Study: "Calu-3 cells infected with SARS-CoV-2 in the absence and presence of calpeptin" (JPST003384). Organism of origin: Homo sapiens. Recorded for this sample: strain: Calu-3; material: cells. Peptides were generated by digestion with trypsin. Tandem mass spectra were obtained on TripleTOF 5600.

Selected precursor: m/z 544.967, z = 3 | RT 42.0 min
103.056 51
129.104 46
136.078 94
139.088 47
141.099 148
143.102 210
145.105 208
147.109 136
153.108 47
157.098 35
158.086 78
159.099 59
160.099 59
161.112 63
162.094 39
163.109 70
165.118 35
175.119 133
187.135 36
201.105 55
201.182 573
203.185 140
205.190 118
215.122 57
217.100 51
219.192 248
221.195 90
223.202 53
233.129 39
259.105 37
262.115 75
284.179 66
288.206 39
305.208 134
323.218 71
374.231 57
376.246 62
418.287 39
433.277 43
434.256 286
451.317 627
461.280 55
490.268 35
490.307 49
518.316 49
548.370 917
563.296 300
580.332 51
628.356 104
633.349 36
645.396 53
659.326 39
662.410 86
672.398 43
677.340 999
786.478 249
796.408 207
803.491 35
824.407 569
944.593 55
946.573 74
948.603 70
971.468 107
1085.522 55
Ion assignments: b3 = 677.340 | y2 = 548.370 | y1 = 451.317 | b4 = 824.407 | b2 = 563.296 | b1 = 434.256 | a4 = 796.408 | b5 = 971.468 | y3 = 662.410 | b6 = 1085.522 | b3-H2O = 659.326
Proposed peptides:
* [iTRAQ8plex]-EENFFNPK[iTRAQ8plex] [99%]
Modifications: an iTRAQ 8-plex tag on the N-terminus and an iTRAQ 8-plex tag on K8
Intensity explained: 48%
Backbone bonds with an ion: 7 of 7
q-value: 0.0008
Protein: Insulin-like growth factor 2 mRNA-binding protein 2 (IGF2BP2, Q9Y6M1)
Taxon: Homo sapiens
Residues whose order the peaks leave open: none